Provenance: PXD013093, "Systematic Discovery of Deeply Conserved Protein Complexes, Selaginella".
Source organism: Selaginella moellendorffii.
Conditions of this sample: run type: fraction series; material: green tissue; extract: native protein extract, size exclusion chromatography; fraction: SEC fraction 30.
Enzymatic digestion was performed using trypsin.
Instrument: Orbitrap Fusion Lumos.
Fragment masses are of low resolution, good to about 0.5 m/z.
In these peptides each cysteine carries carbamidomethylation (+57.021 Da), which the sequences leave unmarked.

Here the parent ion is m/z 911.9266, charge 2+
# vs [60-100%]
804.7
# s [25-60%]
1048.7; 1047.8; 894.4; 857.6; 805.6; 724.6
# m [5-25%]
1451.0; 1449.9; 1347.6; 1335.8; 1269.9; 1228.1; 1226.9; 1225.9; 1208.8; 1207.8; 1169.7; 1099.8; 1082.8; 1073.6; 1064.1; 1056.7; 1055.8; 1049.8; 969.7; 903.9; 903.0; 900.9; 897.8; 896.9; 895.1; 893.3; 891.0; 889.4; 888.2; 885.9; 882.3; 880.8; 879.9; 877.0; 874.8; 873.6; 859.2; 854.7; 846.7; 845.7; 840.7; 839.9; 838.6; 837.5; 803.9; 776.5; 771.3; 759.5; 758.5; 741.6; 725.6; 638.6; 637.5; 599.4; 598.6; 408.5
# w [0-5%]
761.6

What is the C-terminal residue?
K = lysine.

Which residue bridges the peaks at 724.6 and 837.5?
The residue matching the gap of 112.9 is leucine or isoleucine (L/I), residue mass 113.1.

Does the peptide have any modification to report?
No, nothing to report.

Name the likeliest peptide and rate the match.
- GSGTANQCPILSGGDGGFK (very high)

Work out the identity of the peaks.
  1047.8 y(11)
  724.6 y(8)
  1048.7 y(11) M+1
  1207.8 y(12)
  837.5 y(9)
  1208.8 y(12) M+1
  903.0 parent-H2O²⁺
  759.5 b(8)-NH3
  1099.8 b(11)
  725.6 y(8) M+1
  637.5 y(7)
  758.5 b(8)-H2O
  1335.8 y(13)
  1449.9 y(14)
  874.8 y(18)-H2O²⁺
  599.4 b(7)-NH3
  776.5 b(8)
  1451.0 y(14) M+1
  969.7 b(10)-NH3
  598.6 b(7)-H2O
  1169.7 b(12)-NH3
  638.6 y(7) M+1
  408.5 y(4)
  873.6 b(9)

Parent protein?
33 kDa subunit of oxygen evolving system of photosystem II (SELMODRAFT_272235, D8T8D1), residues 103 to 121.